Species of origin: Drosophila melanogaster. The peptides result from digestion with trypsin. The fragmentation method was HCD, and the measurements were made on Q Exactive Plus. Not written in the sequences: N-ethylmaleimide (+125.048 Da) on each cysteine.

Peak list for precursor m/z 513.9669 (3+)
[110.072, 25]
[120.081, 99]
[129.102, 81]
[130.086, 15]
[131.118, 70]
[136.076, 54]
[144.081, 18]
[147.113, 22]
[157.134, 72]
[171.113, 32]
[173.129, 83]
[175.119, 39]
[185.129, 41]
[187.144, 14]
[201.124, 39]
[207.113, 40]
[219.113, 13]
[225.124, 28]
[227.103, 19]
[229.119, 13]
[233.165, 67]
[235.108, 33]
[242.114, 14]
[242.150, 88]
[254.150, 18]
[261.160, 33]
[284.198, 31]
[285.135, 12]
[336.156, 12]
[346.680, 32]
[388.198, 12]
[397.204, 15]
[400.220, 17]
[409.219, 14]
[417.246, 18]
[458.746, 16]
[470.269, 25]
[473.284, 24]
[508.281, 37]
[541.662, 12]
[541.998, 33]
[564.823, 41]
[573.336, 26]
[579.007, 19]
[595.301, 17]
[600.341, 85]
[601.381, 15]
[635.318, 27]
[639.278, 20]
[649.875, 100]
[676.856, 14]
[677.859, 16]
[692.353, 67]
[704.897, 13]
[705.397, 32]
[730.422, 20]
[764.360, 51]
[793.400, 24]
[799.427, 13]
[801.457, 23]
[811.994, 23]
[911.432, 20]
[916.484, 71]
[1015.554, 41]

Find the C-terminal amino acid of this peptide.
The residue is arginine (R).

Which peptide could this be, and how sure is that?
LQVALVDAEKLNAR
Certainty: 0.99

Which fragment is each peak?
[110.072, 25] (unassigned)
[120.081, 99] (unassigned)
[129.102, 81] (unassigned)
[130.086, 15] (unassigned)
[131.118, 70] (unassigned)
[136.076, 54] (unassigned)
[144.081, 18] (unassigned)
[147.113, 22] (unassigned)
[157.134, 72] (unassigned)
[171.113, 32] (unassigned)
[173.129, 83] (unassigned)
[175.119, 39] (y1)
[185.129, 41] (unassigned)
[187.144, 14] (unassigned)
[201.124, 39] (unassigned)
[207.113, 40] (unassigned)
[219.113, 13] (unassigned)
[225.124, 28] (b2-NH3)
[227.103, 19] (unassigned)
[229.119, 13] (unassigned)
[233.165, 67] (unassigned)
[235.108, 33] (unassigned)
[242.114, 14] (unassigned)
[242.150, 88] (b2)
[254.150, 18] (unassigned)
[261.160, 33] (unassigned)
[284.198, 31] (internal VAL)
[285.135, 12] (unassigned)
[336.156, 12] (unassigned)
[346.680, 32] (unassigned)
[388.198, 12] (unassigned)
[397.204, 15] (unassigned)
[400.220, 17] (unassigned)
[409.219, 14] (unassigned)
[417.246, 18] (unassigned)
[458.746, 16] (y8^2)
[470.269, 25] (unassigned)
[473.284, 24] (y4)
[508.281, 37] (y9^2)
[541.662, 12] (unassigned)
[541.998, 33] (unassigned)
[564.823, 41] (y10^2)
[573.336, 26] (unassigned)
[579.007, 19] (unassigned)
[595.301, 17] (unassigned)
[600.341, 85] (y11^2)
[601.381, 15] (y5)
[635.318, 27] (unassigned)
[639.278, 20] (unassigned)
[649.875, 100] (y12^2)
[676.856, 14] (unassigned)
[677.859, 16] (unassigned)
[692.353, 67] (unassigned)
[704.897, 13] (y13-H2O^2)
[705.397, 32] (y13-NH3^2)
[730.422, 20] (y6)
[764.360, 51] (unassigned)
[793.400, 24] (unassigned)
[799.427, 13] (unassigned)
[801.457, 23] (y7)
[811.994, 23] (unassigned)
[911.432, 20] (unassigned)
[916.484, 71] (y8)
[1015.554, 41] (y9)

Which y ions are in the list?
y1, y4, y5, y6, y7, y8, y9, y10, y11 and y12.

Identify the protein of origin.
Short stop, isoform H (shot, A1Z9J3), residues 8070 to 8083.